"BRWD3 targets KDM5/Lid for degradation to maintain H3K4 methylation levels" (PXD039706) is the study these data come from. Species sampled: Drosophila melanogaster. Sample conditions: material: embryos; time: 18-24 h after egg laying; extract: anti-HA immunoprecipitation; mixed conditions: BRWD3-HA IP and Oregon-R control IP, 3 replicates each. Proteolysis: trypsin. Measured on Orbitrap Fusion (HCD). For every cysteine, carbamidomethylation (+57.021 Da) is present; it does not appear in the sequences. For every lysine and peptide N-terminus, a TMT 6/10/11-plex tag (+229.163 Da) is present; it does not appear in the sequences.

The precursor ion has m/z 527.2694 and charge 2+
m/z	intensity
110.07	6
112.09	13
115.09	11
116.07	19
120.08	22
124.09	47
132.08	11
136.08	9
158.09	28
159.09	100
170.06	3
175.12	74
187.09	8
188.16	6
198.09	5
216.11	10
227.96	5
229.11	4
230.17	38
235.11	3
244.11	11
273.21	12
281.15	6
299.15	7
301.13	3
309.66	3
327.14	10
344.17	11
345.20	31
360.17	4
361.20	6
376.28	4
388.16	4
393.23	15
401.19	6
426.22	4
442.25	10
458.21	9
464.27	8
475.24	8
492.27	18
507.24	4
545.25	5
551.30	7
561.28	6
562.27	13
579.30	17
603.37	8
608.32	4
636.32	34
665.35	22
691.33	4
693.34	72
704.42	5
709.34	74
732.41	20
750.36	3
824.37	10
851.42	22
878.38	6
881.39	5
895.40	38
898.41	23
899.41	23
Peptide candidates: {"DFSGGWR": "99%"}
Modified residues: only the fixed ones | Chemical formula: C45[13C]4H69N12[15N]O13 | Precursor mass error: +0.0 ppm | From protein: ATP-binding cassette sub-family F member 2 (Dmel\CG9281, Q9VXR5) | Protein positions: 218-224
What each peak is:
  175.12 y1+ +R
  361.20 y2+ +W
  475.24 y4+ +GG
  562.27 y5+ +S
  709.34 y6+ +F
  345.20 b1+ +D
  492.27 b2+ +F
  579.30 b3+ +S
  636.32 b4+ +G
  693.34 b5+ +G
  158.09 y1-NH3+
  344.17 y2-NH3+
  401.19 y3-NH3+
  458.21 y4-NH3+
  545.25 y5-NH3+
  691.33 y6-H2O+
  561.28 b3-H2O+
  464.27 a2+
  551.30 a3+
  608.32 a4+
  665.35 a5+
  216.11 int(GW-CO)
  235.11 int(FS)
  244.11 int(GW)
  301.13 int(GGW)
  388.16 int(SGGW)
  112.09 imm. R-NH3
  120.08 imm. F
  159.09 imm. W
  230.17 whole tag